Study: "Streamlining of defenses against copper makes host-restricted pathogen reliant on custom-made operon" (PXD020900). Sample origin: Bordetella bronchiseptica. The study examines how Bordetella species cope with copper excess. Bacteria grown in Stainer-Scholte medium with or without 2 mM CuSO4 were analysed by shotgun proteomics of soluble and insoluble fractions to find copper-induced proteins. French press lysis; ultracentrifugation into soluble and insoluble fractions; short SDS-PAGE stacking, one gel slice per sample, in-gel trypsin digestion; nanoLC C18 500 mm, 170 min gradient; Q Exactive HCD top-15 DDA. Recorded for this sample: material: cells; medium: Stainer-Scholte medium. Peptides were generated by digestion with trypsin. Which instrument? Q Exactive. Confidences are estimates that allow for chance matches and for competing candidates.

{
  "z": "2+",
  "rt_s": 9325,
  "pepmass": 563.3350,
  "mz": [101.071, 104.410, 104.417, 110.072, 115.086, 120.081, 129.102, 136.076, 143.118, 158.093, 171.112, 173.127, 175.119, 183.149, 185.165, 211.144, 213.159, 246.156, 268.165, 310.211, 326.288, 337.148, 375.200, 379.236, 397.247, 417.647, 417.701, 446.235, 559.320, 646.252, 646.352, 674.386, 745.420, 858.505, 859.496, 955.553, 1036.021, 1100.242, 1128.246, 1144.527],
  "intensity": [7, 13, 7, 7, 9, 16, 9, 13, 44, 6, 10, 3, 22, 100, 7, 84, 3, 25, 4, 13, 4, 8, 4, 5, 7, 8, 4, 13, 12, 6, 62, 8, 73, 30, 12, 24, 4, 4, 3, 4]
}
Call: AVPLVSLAEAR (99%)
Modified residues: none; Intensity explained: 78%; Precursor neutral mass: 1124.655 Da
Peak assignments: a2 (143.118), y1-NH3 (158.093), b2 (171.112), y1 (175.119), PL-CO internal (183.149), LV-CO internal (185.165), PL internal (211.144), LV internal (213.159), y2 (246.156), b3 (268.165), VPL internal (310.211), y3 (375.200), PLVS internal (397.247), y4 (446.235), y5 (559.320), y6 (646.352), y7 (745.420), y8 (858.505), y9 (955.553)